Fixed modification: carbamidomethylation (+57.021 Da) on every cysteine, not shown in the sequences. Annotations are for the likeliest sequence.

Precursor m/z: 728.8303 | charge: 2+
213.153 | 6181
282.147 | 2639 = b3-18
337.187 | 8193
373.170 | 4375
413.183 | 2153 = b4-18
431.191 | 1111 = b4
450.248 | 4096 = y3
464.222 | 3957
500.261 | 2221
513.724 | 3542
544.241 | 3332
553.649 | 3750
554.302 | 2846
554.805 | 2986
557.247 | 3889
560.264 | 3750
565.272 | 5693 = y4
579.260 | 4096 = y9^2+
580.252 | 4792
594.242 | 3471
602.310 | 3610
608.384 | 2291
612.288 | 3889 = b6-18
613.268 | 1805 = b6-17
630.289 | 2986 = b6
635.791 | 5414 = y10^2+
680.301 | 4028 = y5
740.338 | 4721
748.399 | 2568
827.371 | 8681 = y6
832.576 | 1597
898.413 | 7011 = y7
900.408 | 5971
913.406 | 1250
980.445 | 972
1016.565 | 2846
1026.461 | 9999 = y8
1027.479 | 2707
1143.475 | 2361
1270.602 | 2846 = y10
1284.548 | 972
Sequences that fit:
1. EGLMQAFDDFQR	very high, 99%
Elemental formula: C63H93N17O21S
Calculated monoisotopic mass: 1455.6453 Da
Matched intensity: 43%
Backbone bonds with an ion: 8 of 11
Organism: Caulobacter vibrioides
Observed mass: 1455.646 Da
Residues the ladder does not order: E1-G2, F10-R12

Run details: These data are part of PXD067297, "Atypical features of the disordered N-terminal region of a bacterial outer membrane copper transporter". Sample origin: Caulobacter vibrioides NA1000. Caulobacter vibrioides strains with mutated or truncated PcoB (outer membrane copper transporter) and PcoA were compared by proteomics of periplasmic/outer membrane fractions. The study asks how the PcoB N-terminal domain affects PcoA and PcoB abundance and stability. Recorded for this sample: strain: NA1000; medium: PYE. Proteolytic enzyme: trypsin. The instrument in this experiment was timsTOF Pro.